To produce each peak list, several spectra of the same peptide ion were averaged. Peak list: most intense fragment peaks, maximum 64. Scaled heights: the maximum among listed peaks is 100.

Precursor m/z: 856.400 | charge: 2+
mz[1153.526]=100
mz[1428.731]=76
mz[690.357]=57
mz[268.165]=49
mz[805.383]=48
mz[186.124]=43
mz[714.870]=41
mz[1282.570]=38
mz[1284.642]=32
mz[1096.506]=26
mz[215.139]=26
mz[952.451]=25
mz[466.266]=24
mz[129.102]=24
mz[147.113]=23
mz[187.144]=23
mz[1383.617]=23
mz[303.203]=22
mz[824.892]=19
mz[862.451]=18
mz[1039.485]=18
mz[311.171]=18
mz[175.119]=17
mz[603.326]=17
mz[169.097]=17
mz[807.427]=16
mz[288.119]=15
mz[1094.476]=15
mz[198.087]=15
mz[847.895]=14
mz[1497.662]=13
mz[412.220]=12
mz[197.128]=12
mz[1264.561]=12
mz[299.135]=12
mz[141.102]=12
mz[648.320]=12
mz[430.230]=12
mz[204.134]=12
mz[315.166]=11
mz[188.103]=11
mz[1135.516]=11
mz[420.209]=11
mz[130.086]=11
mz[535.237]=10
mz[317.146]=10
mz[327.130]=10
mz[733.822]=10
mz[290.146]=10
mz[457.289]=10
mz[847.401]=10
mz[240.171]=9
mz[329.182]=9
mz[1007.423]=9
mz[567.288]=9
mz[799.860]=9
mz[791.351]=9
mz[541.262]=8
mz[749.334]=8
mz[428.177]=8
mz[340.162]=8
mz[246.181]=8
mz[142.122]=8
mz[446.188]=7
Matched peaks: 147.11: y1, 246.18: y2, 303.20: y3, 466.27: y4, 603.33: y5, 690.36: y6, 805.38: y7, 952.45: y8, 1039.49: y9, 1096.51: y10, 1153.53: y11, 1282.57: y12, 1383.62: y13, 1497.66: y14, 749.33: y14²⁺, 799.86: y15²⁺, 215.14: b2, 329.18: b3, 430.23: b4, 129.10: y1-H2O, 130.09: y1-NH3, 1135.52: y11-H2O, 1264.56: y12-H2O, 791.35: y15-NH3²⁺, 197.13: b2-H2O, 311.17: b3-H2O, 412.22: b4-H2O, 541.26: b5-H2O, 187.14: a2, 847.40: p-H2O²⁺, 847.90: p-NH3²⁺, 288.12: TEG internal, 299.14: TNT-H2O internal, 317.15: TNT internal, 446.19: TNTE internal
Putative peptide: ITNTEGGSFN(+0.98)SHYGVK (confidence 0.99)
Modified residues: deamidation on N10 | Elemental formula: C74H110N20O27 | Calculated monoisotopic mass: 1710.7849 Da | Matched intensity: 58%

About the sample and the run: The sample originates from Escherichia coli. Fragmentation technique: HCD.